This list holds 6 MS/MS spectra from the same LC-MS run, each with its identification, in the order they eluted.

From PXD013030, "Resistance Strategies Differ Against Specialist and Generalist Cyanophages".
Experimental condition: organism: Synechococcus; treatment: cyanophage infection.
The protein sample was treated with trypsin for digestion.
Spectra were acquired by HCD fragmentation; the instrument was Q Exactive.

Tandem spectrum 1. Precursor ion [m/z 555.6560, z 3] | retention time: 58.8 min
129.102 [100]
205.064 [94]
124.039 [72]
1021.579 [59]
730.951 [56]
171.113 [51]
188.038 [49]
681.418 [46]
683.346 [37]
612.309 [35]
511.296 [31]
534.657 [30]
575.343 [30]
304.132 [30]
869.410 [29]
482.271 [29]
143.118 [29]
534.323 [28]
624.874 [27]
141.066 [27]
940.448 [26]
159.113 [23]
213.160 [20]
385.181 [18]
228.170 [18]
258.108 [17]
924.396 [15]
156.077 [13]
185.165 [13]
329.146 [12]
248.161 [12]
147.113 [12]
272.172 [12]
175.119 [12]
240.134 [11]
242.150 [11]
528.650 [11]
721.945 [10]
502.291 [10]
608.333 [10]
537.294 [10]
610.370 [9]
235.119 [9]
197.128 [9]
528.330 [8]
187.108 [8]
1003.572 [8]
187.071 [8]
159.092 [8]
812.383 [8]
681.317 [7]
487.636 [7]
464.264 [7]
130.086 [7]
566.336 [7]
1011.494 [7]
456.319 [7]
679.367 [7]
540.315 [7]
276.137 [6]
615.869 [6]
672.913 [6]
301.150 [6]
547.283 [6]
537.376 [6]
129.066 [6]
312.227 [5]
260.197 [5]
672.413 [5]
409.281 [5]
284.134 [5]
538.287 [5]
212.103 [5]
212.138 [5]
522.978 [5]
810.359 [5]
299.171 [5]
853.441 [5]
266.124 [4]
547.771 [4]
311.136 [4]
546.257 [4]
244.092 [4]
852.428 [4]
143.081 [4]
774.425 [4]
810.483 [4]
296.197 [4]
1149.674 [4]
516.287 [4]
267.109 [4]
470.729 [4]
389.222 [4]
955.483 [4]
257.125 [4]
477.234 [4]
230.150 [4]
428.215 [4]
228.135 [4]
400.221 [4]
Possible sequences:
1. GM[+15.9949]VLVKPNSIKPHTK (prob. 99%)
Share of listed intensity explained: 49%
Fragment matches: y_1-H2O = 129.102, y_1-NH3 = 130.086, b_2-CH4SO = 141.066, y_1 = 147.113, b_2 = 205.064, y_2-H2O = 230.150, b_3-CH4SO = 240.134, y_2 = 248.161, a_3 = 276.137, b_3 = 304.132, VLV internal = 312.227, y_4-H2O = 464.264, y_4 = 482.271, y_13³⁺ = 487.636, y_9-H2O²⁺ = 502.291, y_9²⁺ = 511.296, b_5 = 516.287, parent-CH4SO³⁺ = 534.323, parent-CH4SO³⁺ iso1 = 534.657, PNSIK internal = 540.315, y_10-H2O²⁺ = 566.336, y_10²⁺ = 575.343, y_5 = 610.370, y_11-H2O²⁺ = 615.869, y_11²⁺ = 624.874, y_12-H2O²⁺ = 672.413, y_12-H2O²⁺ iso1 = 672.913, y_12²⁺ = 681.418, y_13-H2O²⁺ = 721.945, y_13²⁺ = 730.951, y_7 = 810.483, y_9-H2O = 1003.572, y_9 = 1021.579, y_10 = 1149.674
Probable co-eluting peptide: SVNEGFSGGEK, 2+, precursor 555.76. Ions: b_2 = 187.108, b_3 = 301.150, y_5 = 477.234, y_7 = 681.317, y_8 = 810.359

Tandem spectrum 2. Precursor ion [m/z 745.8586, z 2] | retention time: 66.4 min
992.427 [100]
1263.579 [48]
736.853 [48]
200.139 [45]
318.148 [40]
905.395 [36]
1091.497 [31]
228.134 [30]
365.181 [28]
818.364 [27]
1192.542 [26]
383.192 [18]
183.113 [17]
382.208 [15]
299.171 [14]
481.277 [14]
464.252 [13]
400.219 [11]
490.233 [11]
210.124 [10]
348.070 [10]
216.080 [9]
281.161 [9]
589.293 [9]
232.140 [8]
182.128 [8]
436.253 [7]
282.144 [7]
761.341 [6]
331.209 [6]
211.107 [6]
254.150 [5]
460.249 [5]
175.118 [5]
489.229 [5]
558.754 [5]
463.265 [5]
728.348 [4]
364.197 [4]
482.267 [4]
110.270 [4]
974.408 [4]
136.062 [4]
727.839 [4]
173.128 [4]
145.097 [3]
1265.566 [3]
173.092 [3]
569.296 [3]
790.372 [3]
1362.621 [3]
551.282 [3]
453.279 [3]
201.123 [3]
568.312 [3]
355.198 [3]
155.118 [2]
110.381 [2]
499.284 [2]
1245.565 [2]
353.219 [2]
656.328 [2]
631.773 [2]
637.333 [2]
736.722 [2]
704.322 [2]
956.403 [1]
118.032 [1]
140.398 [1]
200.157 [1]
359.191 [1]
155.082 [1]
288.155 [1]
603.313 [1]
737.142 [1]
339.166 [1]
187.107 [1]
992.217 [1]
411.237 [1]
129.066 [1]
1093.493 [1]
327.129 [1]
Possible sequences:
1. QVATVSSGGDEEVGR (prob. 99%)
Share of listed intensity explained: 73%
Fragment matches: AT-CO internal = 145.097, AT-H2O internal = 155.082, AT internal = 173.092, TV-CO internal = 173.128, y_1 = 175.118, TV-H2O internal = 183.113, VS internal = 187.107, a_2 = 200.139, TV internal = 201.123, b_2-H2O = 210.124, b_2-NH3 = 211.107, b_2 = 228.134, y_2 = 232.140, b_3-H2O = 281.161, b_3-NH3 = 282.144, TVS internal = 288.155, b_3 = 299.171, y_3 = 331.209, ATVS internal = 359.191, b_4-H2O = 382.208, b_4-NH3 = 383.192, b_4 = 400.219, y_4 = 460.249, b_5-H2O = 481.277, b_5 = 499.284, b_6-H2O = 568.312, b_6-NH3 = 569.296, y_5 = 589.293, b_7-NH3 = 656.328, y_6 = 704.322, parent-H2O²⁺ = 736.853, y_7 = 761.341, y_8 = 818.364, y_9 = 905.395, y_10-H2O = 974.408, y_10 = 992.427, y_11 = 1091.497, y_12 = 1192.542, y_13-H2O = 1245.565, y_13 = 1263.579

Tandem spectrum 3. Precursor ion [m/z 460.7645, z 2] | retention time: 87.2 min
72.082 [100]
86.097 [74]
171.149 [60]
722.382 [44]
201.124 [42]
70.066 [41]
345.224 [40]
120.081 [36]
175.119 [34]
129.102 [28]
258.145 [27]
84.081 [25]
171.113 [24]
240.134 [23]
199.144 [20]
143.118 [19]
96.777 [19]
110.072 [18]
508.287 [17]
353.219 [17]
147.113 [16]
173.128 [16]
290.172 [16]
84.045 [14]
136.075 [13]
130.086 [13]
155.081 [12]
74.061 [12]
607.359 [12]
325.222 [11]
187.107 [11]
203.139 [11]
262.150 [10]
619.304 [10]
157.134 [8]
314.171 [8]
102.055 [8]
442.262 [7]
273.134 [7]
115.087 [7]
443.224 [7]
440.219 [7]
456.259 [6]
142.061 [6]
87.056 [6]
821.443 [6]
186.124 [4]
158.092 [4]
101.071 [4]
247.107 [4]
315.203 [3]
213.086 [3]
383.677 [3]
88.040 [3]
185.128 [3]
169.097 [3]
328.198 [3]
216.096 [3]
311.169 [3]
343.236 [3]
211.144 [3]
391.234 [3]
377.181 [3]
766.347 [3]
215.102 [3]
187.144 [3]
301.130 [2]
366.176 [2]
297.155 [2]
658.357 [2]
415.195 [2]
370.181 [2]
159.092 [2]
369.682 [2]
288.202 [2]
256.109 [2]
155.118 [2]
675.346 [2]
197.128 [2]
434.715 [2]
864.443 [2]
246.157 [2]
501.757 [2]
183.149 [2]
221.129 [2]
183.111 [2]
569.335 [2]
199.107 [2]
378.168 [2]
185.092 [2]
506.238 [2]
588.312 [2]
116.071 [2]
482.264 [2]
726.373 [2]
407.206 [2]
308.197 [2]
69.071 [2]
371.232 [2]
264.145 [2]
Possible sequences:
1. VVDVYVAR (prob. 99%)
Share of listed intensity explained: 33%
Fragment matches: imm V = 72.082, imm D = 88.040, imm Y = 136.075, y_1-NH3 = 158.092, a_2 = 171.149, y_1 = 175.119, b_2 = 199.144, y_2 = 246.157, b_3 = 314.171, y_3-NH3 = 328.198, y_3 = 345.224, DVY internal = 378.168, y_4 = 508.287, y_5 = 607.359, y_6 = 722.382

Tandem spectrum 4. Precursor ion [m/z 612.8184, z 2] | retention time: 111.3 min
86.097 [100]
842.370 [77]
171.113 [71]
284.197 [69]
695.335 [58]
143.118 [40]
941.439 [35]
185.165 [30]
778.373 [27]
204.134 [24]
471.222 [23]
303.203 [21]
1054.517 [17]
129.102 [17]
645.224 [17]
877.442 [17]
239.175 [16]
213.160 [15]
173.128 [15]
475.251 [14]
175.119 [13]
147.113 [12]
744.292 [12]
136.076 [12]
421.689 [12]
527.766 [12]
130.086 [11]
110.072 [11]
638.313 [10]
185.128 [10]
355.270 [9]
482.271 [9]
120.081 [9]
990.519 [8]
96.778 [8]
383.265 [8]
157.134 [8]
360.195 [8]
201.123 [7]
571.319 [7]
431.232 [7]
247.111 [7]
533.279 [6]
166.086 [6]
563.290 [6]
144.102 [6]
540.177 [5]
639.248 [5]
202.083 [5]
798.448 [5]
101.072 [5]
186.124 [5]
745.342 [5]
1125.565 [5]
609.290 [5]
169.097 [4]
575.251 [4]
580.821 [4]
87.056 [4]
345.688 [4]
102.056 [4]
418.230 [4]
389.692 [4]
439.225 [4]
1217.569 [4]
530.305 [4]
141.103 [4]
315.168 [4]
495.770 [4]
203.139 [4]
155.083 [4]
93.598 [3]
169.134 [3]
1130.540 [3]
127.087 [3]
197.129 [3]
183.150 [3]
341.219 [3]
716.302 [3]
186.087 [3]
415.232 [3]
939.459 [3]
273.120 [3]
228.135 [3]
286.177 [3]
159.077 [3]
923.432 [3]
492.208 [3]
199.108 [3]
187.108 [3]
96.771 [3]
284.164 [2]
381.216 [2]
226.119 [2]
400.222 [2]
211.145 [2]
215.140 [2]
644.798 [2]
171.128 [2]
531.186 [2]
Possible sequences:
1. VALVM[+15.9949]GYGDVGK (prob. 99%)
Share of listed intensity explained: 74%
Fragment matches: imm L/I = 86.097, y_1-H2O = 129.102, y_1-NH3 = 130.086, imm Y = 136.076, a_2 = 143.118, y_1 = 147.113, AL-CO internal = 157.134, b_2 = 171.113, AL internal = 185.128, LV-CO internal = 185.165, y_2-H2O = 186.124, y_2-NH3 = 187.108, y_2 = 204.134, LV internal = 213.160, VM[+15.9949] internal = 247.111, b_3 = 284.197, y_3-NH3 = 286.177, y_3 = 303.203, a_4 = 355.270, LVM[+15.9949] internal = 360.195, b_4 = 383.265, y_8-CH4SO²⁺ = 389.692, y_4-H2O = 400.222, y_4 = 418.230, y_8²⁺ = 421.689, ALVM[+15.9949] internal = 431.232, y_9-CH4SO²⁺ = 439.225, y_9²⁺ = 471.222, y_5 = 475.251, y_10-CH4SO²⁺ = 495.770, y_10²⁺ = 527.766, b_5 = 530.305, parent-CH4SO²⁺ = 580.821, y_6 = 638.313, y_7 = 695.335, y_8-CH4SO = 778.373, y_8 = 842.370, y_9-CH4SO = 877.442, y_9-H2O = 923.432, y_9 = 941.439, y_10-CH4SO = 990.519, y_10 = 1054.517, y_11 = 1125.565

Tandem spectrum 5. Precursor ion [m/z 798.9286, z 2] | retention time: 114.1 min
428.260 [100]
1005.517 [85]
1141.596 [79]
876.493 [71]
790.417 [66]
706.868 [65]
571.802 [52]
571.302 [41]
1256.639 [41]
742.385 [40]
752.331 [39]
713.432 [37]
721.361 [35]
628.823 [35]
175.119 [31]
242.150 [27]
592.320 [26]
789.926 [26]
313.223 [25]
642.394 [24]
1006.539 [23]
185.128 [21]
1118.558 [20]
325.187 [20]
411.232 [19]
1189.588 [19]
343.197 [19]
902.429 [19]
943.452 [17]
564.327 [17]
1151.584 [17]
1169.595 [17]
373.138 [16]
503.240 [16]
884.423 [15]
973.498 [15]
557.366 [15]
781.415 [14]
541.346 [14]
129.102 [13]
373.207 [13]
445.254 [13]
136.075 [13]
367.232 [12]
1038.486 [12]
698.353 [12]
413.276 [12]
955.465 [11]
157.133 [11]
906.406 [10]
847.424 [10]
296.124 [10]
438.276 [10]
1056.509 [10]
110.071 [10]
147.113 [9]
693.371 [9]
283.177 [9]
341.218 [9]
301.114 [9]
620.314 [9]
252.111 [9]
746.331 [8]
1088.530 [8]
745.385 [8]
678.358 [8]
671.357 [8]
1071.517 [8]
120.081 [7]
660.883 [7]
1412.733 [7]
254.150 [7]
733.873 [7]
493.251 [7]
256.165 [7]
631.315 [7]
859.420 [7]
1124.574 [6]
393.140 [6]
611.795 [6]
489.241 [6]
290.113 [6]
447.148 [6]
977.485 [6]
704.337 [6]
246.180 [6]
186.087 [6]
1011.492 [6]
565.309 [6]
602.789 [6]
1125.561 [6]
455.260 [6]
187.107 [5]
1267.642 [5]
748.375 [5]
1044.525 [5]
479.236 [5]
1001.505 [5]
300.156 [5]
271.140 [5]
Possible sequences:
1. IAGVNHEYATIPGVR (prob. 99%)
Share of listed intensity explained: 61%
Fragment matches: imm H = 110.071, imm Y = 136.075, a_2 = 157.133, y_1 = 175.119, b_2 = 185.128, b_3 = 242.150, NH internal = 252.111, PGV internal = 254.150, GVN internal = 271.140, a_4 = 313.223, b_4 = 341.218, IPGV internal = 367.232, y_4-NH3 = 411.232, y_4 = 428.260, b_5 = 455.260, y_5 = 541.346, a_6 = 564.327, y_10²⁺ = 571.802, b_6 = 592.320, y_11-NH3²⁺ = 620.314, y_11²⁺ = 628.823, y_6 = 642.394, y_12²⁺ = 678.358, a_7 = 693.371, y_13-NH3²⁺ = 698.353, b_7-NH3 = 704.337, y_13²⁺ = 706.868, y_7 = 713.432, b_7 = 721.361, y_14-NH3²⁺ = 733.873, y_14²⁺ = 742.385, parent-H2O²⁺ = 789.926, parent-NH3²⁺ = 790.417, y_8 = 876.493, b_8 = 884.423, b_9 = 955.465, b_10 = 1056.509, y_10-H2O = 1124.574, y_10-NH3 = 1125.561, a_11 = 1141.596, b_11-H2O = 1151.584, b_11 = 1169.595, y_11 = 1256.639, y_13 = 1412.733

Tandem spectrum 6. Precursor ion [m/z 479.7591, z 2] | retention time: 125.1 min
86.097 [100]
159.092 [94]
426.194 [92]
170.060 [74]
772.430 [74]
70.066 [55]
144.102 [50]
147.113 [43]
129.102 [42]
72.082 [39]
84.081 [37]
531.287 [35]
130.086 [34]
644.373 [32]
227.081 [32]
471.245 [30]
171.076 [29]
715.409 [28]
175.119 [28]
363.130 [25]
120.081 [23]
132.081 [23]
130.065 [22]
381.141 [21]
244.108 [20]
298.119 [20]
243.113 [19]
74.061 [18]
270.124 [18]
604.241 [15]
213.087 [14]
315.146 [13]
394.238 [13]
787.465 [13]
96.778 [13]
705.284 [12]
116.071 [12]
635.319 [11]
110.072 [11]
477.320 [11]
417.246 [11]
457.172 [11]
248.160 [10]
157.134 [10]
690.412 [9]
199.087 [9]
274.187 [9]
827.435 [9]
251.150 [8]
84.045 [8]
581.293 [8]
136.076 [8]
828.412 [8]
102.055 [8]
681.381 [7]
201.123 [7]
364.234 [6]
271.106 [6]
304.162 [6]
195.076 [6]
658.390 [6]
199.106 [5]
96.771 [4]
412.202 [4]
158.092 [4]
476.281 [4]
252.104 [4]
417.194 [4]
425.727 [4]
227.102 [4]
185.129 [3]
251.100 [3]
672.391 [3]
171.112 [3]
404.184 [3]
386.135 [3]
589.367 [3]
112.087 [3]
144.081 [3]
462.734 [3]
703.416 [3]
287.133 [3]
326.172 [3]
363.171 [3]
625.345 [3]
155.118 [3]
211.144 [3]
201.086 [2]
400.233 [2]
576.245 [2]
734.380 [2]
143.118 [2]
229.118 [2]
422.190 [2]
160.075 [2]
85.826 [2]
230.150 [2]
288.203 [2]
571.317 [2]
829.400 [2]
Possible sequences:
1. WGAINLER (prob. 99%)
Share of listed intensity explained: 31%
Fragment matches: imm E-H2O = 84.045, imm L/I = 86.097, imm E = 102.055, imm R-NH3 = 112.087, y_1-NH3 = 158.092, imm W = 159.092, y_1 = 175.119, b_2 = 244.108, y_2-NH3 = 287.133, y_2 = 304.162, b_3 = 315.146, y_3 = 417.246, parent-NH3²⁺ = 471.245, y_4 = 531.287, y_5 = 644.373, y_6 = 715.409, y_7 = 772.430